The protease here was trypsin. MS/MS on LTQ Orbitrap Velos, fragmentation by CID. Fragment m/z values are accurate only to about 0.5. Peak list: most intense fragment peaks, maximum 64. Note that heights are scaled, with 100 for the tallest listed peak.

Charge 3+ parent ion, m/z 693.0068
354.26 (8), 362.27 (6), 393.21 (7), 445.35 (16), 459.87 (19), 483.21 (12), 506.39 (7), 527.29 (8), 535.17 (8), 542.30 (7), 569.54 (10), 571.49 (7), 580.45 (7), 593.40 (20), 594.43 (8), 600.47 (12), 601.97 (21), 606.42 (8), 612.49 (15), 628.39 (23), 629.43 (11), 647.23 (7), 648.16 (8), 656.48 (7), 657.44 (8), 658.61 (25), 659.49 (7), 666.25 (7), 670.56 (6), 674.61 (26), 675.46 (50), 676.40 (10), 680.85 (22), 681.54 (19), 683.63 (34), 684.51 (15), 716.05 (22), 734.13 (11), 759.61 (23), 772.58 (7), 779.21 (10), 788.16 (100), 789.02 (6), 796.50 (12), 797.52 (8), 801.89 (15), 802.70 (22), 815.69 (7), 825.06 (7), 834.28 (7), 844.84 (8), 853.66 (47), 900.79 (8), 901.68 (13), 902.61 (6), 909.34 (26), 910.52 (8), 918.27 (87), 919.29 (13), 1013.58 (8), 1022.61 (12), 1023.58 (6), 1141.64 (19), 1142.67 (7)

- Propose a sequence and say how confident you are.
  1. EIEMGSDLRQPEVSIAM(ox)R (high, 99%)

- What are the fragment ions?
  788.16 (y14^2+); 918.27 (y16^2+ or y8); 853.66 (y15^2+); 658.61 (y11^2+); 759.61 (y13^2+); 716.05 (y12^2+); 601.97 (y10^2+); 593.40 (y5); 459.87 (y8^2+); 612.49 (y16^3+); 569.54 (y15^3+); 594.43 (y5 isotope); 354.26 (b3-18); 542.30 (b5-18); 393.21 (y3); 506.39 (y4); 647.23 (b6); 580.45 (b10^2+)